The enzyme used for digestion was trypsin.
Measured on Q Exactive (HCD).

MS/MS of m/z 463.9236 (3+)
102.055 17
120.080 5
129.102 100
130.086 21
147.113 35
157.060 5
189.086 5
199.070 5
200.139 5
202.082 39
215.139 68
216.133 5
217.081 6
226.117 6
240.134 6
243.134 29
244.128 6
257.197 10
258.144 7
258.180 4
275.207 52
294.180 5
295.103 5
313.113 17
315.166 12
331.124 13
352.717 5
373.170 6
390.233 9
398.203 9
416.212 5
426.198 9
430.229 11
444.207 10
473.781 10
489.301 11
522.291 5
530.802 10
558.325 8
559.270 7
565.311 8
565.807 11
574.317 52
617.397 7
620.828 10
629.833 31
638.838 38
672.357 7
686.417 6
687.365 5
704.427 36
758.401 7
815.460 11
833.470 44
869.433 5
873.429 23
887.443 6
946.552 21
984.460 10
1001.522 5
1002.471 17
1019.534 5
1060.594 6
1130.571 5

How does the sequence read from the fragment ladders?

For the precursor at m/z 463.9236 in charge state 3+, the neutral mass is 1388.749 Da.

y ladder (C-terminus first), start = water + proton (19.018):
y1 147.113: +128.095 = K
y2 275.207: +128.094 = K
y3 390.233: +115.026 = D
y4 489.301: +99.068 = V
y5 617.397: +128.096 = K
y6 704.427: +87.030 = S
y7 833.470: +129.043 = E
y8 946.552: +113.082 = L/I
y9 1060.594: +114.042 = N
End of the y ladder to MH+: 329.16 = a stretch that the mass alone does not identify

We read the b series from the N-terminus, starting from a proton (1.007):
b2 243.134: +242.127 = a gap that could be E + L/I, or K + N
b4 444.207: +201.073 = a gap that could be N + S

The complement of y 1060.594 lies 87.04 from b 243.134: S

Combined: [242.127 Da]SNLESKVDKK. These steps give only the mass of each gap. Read L as L or I.

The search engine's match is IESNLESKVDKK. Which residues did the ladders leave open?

242.127 Da is IE, whose residues add up to 242.127.
Whole peptide: calculated 1388.751 Da, measured 1388.749.

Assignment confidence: firm
Ion assignments:
m/z 102.055: imm. E
m/z 129.102: y1-18
m/z 130.086: y1-17
m/z 147.113: y1
m/z 189.086: internal ES-28
m/z 199.070: internal ES-18
m/z 202.082: internal SN
m/z 215.139: a2
m/z 216.133: internal SK
m/z 217.081: internal ES
m/z 243.134: b2
m/z 244.128: internal DK
m/z 257.197: y2-18
m/z 258.180: y2-17
m/z 275.207: y2
m/z 313.113: internal ESN-18
m/z 315.166: internal SNL
m/z 331.124: internal ESN
m/z 352.717: y6^2
m/z 390.233: y3
m/z 416.212: a4
m/z 426.198: b4-18
m/z 430.229: internal SKVD
m/z 444.207: b4
m/z 473.781: y8^2
m/z 489.301: y4
m/z 522.291: y9-17^2
m/z 530.802: y9^2
m/z 565.311: y10-18^2
m/z 565.807: y10-17^2
m/z 574.317: y10^2
m/z 617.397: y5
m/z 629.833: y11-18^2
m/z 638.838: y11^2
m/z 686.417: y6-18
m/z 704.427: y6
m/z 815.460: y7-18
m/z 833.470: y7
m/z 946.552: y8
m/z 1060.594: y9